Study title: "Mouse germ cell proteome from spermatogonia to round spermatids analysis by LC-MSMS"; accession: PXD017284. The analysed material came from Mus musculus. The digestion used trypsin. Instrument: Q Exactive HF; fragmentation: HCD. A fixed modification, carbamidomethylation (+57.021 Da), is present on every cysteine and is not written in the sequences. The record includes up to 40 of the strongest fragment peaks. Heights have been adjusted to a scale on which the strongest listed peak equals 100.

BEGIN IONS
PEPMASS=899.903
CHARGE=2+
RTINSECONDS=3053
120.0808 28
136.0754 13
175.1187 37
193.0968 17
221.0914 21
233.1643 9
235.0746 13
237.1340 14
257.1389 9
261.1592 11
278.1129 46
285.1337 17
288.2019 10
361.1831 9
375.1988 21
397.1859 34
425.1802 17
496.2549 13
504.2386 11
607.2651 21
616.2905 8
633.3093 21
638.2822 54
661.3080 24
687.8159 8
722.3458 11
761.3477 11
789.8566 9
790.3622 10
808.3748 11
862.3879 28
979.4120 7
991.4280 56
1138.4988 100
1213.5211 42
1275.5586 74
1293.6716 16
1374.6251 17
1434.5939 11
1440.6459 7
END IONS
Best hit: GYGFVHFETQEEAER
Confidence: firm
Theoretical neutral mass: 1797.7958 Da; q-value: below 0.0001; Protein match: Polyadenylate-binding protein (Pabpc6, Q9D4E6); Observed mass: 1797.791 Da
Ions assigned:
120.0808,F immonium
136.0754,Y immonium
175.1187,y1
193.0968,a2
221.0914,b2
237.1340,internal-VH
257.1389,internal-HF-CO
278.1129,b3
285.1337,internal-HF
375.1988,y3
397.1859,a4
425.1802,b4
504.2386,y4
633.3093,a6
638.2822,y10++
661.3080,b6
687.8159,y11++
761.3477,y6
789.8566,y13++
790.3622,b7-H2O
808.3748,b7
862.3879,y7
991.4280,y8
1138.4988,y9
1275.5586,y10
1374.6251,y11